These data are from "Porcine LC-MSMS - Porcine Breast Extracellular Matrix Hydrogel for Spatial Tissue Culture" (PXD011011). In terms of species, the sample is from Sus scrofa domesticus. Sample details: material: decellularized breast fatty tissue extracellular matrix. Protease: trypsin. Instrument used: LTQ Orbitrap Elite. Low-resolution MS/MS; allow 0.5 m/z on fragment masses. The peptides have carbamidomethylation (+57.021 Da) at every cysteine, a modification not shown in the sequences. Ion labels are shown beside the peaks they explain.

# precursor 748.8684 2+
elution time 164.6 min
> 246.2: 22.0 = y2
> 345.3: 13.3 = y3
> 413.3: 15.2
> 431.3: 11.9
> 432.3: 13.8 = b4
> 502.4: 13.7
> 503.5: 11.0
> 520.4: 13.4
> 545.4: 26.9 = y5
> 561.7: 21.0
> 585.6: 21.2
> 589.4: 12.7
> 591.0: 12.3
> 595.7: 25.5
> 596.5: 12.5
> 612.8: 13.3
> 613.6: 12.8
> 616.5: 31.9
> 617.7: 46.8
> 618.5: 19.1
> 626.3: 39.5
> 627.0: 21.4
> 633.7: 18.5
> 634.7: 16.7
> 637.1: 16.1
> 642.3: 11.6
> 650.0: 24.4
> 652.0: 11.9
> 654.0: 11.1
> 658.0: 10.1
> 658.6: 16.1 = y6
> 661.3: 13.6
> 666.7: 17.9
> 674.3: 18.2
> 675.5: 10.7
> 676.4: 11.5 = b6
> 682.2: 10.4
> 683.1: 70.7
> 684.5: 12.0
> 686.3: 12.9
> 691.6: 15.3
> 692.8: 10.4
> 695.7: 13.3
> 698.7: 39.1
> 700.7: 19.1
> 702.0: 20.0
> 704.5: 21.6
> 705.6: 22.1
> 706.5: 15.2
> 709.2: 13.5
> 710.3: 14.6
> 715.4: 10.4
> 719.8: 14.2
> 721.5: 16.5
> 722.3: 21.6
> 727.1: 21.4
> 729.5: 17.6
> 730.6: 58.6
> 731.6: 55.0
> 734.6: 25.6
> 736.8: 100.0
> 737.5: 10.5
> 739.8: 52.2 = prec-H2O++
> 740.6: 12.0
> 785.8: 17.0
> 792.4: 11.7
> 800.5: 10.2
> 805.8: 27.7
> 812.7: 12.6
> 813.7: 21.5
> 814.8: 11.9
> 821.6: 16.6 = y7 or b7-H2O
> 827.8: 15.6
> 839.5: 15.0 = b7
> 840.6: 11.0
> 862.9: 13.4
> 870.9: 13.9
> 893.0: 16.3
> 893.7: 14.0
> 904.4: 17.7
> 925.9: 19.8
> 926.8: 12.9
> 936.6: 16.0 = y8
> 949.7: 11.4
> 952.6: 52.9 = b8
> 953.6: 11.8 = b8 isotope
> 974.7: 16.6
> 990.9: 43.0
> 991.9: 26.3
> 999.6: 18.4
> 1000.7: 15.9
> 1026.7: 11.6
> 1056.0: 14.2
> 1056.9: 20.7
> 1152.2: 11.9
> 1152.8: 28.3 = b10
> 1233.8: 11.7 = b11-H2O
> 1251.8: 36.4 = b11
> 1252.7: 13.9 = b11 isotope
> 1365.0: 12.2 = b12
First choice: LSCAEDYLSLVLN (strong)
Molecular formula: C65H105N15O23S | Monoisotopic mass: 1495.7228 Da | Precursor error: -0.4 ppm | Intensity explained: 18% | Backbone bonds with an ion: 8 of 12 | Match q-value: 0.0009 | Neutral mass: 1495.722 Da | Order taken from the database: L1-A4, S9-L10